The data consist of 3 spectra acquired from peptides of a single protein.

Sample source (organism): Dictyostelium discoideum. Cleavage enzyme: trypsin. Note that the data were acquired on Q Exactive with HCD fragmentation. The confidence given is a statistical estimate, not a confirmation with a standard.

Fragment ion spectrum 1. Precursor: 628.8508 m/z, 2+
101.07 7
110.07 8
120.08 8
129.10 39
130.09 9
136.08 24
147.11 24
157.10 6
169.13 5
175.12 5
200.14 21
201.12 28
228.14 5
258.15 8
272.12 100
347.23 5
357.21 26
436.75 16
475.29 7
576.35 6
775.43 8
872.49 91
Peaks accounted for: y(1) +K (147.11); y(3) +SI (347.23); y(4) +Q (475.29); y(7) +SNV (775.43); y(8) +P (872.49); y(8)^2+ (436.75); b(2) +VG (157.10); b(3) +D (272.12); y(1)-NH3 (130.09); a(2) (129.10); VQ-CO internal (200.14); SI internal (201.12); VQ internal (228.14); imm. Q (101.07)
Call: VGDIPSNVQSIK
How sure: firm

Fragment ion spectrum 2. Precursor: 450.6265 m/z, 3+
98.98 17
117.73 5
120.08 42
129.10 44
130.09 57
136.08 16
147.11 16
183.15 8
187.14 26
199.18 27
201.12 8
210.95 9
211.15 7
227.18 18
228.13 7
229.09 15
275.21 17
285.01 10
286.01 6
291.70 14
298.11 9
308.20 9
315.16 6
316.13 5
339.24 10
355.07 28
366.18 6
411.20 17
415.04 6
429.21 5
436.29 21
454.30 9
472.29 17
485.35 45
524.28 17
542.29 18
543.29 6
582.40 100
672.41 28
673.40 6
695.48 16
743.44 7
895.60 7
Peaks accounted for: y(1) +K (147.11); y(2) +K (275.21); y(4) +PL (485.35); y(5) +P (582.40); y(5)^2+ (291.70); y(6) +L (695.48); y(8) +SI (895.60); b(2) +IL (227.18); b(5) +NNS (542.29); y(1)-H2O (129.10); y(1)-NH3 (130.09); b(5)-H2O (524.28); a(2) (199.18); LP-CO internal (183.15); SI internal (201.12); LP internal (211.15); LN internal (228.13); NN internal (229.09); NNS-H2O internal (298.11); LPP internal (308.20); NSI internal (315.16); NNS internal (316.13); PLK internal (339.24); LNNS internal (429.21); PPLK internal (436.29)
Call: ILNNSILPPLKK
How sure: firm

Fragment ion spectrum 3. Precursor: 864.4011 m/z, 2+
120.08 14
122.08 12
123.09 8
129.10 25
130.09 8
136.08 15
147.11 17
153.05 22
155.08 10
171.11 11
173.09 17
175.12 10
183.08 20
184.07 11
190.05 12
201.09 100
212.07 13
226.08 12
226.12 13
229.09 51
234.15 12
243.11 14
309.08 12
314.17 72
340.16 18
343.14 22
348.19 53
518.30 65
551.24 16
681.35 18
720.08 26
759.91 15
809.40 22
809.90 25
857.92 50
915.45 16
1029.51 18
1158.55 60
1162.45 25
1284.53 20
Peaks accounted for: y(1) +K (147.11); y(2) +S (234.15); y(3) +N (348.19); y(5) +GL (518.30); y(6) +Y (681.35); y(8) +SF (915.45); y(9) +N (1029.51); y(10) +E (1158.55); b(2) +NN (229.09); b(3) +N (343.14); y(1)-H2O (129.10); y(1)-NH3 (130.09); b(2)-NH3 (212.07); imm. F (120.08); imm. Y (136.08)
Call: NNNNIENSFYGLNSK
How sure: good

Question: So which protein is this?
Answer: FNIP repeat-containing protein (DDB_G0268570, Q55FG4).

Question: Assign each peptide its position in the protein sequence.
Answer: NNNNIENSFYGLNSK (54-68), VGDIPSNVQSIK (359-370), ILNNSILPPLKK (537-548).

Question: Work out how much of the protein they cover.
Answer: 39 of the 636 residues, or 6%.